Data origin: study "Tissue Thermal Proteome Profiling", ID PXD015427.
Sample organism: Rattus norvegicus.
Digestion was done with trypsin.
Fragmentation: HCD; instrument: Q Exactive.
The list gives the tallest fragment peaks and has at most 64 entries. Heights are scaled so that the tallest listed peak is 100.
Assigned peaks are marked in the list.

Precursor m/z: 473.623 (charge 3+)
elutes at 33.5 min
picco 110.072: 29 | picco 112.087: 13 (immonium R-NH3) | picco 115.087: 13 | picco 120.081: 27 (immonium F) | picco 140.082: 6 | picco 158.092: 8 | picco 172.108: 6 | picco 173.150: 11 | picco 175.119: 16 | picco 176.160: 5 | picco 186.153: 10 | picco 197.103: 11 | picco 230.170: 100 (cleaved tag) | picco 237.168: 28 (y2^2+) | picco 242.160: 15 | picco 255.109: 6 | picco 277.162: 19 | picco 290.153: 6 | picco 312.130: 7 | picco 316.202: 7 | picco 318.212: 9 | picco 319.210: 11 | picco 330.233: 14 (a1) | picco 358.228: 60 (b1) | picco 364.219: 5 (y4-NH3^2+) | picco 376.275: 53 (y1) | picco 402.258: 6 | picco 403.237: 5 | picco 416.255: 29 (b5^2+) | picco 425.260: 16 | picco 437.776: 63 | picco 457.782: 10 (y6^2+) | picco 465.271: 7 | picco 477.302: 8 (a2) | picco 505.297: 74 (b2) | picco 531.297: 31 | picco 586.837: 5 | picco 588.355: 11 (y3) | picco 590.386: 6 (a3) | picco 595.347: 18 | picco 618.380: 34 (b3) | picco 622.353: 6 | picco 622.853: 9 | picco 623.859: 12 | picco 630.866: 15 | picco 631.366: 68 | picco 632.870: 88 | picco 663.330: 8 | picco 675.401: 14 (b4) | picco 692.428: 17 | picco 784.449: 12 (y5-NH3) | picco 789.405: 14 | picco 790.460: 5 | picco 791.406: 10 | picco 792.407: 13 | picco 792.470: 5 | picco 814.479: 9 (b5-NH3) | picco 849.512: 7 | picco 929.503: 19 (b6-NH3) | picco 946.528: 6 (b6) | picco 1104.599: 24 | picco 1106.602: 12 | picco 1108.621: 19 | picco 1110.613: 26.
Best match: (tmt)-QFLGRDPK(tmt) (confident, 99%)
Formula: C59[13C]8H109N15[15N]2O16
Monoisotopic mass: 1417.8447 Da
Bonds covered: 7 of 7
Source protein: Thimet oligopeptidase (Thop1, P24155)
Location: 660-667
Taxon: Rattus norvegicus
Measured neutral mass: 1417.847 Da
Residues whose order the peaks leave open: none